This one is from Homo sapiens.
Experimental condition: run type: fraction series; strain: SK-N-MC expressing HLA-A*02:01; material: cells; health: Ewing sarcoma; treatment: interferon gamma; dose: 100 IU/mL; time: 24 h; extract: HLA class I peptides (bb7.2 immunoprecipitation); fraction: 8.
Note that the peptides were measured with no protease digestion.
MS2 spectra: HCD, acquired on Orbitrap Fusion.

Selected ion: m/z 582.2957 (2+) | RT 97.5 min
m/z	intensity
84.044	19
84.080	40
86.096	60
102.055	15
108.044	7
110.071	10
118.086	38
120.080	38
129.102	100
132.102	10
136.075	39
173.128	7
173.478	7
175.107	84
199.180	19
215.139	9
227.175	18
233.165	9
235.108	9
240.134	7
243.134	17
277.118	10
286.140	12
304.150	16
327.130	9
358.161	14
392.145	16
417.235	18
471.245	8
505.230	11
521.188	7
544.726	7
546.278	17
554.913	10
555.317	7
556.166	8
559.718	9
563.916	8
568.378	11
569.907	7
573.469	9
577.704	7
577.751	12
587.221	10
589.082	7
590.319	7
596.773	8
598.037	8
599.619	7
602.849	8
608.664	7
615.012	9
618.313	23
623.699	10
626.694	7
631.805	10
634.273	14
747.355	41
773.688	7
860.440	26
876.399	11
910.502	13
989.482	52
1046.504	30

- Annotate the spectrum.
  y2 at 175.107, imm L/I at 86.096, b8 at 989.482, b6 at 747.355, imm F at 120.080, y1 at 118.086, b9 at 1046.504, b7 at 860.440, b5 at 618.313, a2 at 199.180, imm E-H2O at 84.044, y4 at 417.235, b2 at 227.175, internal LE at 243.134, y5 at 546.278, internal EDF at 392.145, y3 at 304.150, imm E at 102.055, internal LED at 358.161, y3-H2O at 286.140, internal LEDF at 505.230, internal FE at 277.118, internal LE-CO at 215.139, b4 at 471.245, internal EDFE at 521.188, a5 at 590.319

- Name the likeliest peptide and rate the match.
  ILEDFELEGV 99%

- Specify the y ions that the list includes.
  y1, y2, y3, y4 and y5.

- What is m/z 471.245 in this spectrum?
  m/z 471.245 is due to b4, that is, the first 4 residues (ILED), charge 1+.

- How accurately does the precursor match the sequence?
  From the calculated m/z, 582.2952, an error of +0.9 ppm follows.

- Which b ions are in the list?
  b2, b4, b5, b6, b7, b8 and b9.